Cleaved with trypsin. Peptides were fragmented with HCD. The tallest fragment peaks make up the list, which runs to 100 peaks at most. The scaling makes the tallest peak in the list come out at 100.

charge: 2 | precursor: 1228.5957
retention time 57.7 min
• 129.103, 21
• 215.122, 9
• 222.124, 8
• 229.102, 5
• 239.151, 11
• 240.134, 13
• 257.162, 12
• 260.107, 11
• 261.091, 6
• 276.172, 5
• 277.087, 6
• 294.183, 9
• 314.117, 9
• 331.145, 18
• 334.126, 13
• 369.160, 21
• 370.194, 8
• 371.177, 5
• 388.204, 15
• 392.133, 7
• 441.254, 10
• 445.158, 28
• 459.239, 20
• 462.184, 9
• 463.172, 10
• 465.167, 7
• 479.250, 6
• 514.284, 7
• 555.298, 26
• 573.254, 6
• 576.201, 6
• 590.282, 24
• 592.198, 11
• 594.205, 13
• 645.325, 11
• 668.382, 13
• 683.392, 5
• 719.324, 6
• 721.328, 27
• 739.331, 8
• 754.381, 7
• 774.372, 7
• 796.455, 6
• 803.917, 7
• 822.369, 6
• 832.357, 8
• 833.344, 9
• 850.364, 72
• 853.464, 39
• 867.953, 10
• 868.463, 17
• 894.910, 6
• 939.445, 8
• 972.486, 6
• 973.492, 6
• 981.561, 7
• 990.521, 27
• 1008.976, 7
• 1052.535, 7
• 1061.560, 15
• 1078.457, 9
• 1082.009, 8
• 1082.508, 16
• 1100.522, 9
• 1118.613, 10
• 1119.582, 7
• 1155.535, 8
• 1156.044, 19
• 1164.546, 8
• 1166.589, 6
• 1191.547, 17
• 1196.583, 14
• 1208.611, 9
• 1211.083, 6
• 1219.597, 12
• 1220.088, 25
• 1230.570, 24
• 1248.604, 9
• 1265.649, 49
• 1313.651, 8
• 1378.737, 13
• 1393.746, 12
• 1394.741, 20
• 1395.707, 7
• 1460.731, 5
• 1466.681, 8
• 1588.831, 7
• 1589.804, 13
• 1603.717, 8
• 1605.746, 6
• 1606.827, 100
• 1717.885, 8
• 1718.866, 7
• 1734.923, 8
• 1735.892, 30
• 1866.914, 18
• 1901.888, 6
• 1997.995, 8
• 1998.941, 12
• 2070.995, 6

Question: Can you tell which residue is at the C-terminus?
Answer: K (lysine).

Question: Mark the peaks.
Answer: 294.183 y2, 441.254 y3, 555.298 y4, 668.382 y5, 853.464 y7, 990.521 y8, 1061.560 y9, 1208.611 y10, 1265.649 y11, 1378.737 y12, 1606.827 y14, 803.917 y14++, 1735.892 y15, 1866.914 y16, 1100.522 y19++, 1164.546 y20++, 257.162 b2, 388.204 b3, 459.239 b4, 590.282 b5, 721.328 b6, 850.364 b7, 1078.457 b9, 1191.547 b10, 1466.681 b13, 1603.717 b14, 894.910 b16++, 1901.888 b17, 1082.009 b19++, 1155.535 b20++, 129.103 y1-H2O, 276.172 y2-H2O, 973.492 y8-NH3, 1248.604 y11-NH3, 1589.804 y14-NH3, 1717.885 y15-H2O, 1718.866 y15-NH3, 1156.044 y20-NH3++, 239.151 b2-H2O, 240.134 b2-NH3, 370.194 b3-H2O, 371.177 b3-NH3, 573.254 b5-NH3, 832.357 b7-H2O, 833.344 b7-NH3, 1230.570 b11-H2O, 822.369 b15-NH3++, 1998.941 b18-NH3, 1219.597 precursor-H2O++, 1220.088 precursor-NH3++, 229.102 int(PM), 260.107 int(QM), 261.091 int(ME), 331.145 int(QMA), 334.126 int(MAM), 392.133 int(MME), 462.184 int(QMAM), 463.172 int(AMME), 465.167 int(MAMM), 1082.508 b19++ iso1

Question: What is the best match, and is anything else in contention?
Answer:
#1 KQMAMMEPMIGFAHGQINFFK - almost certain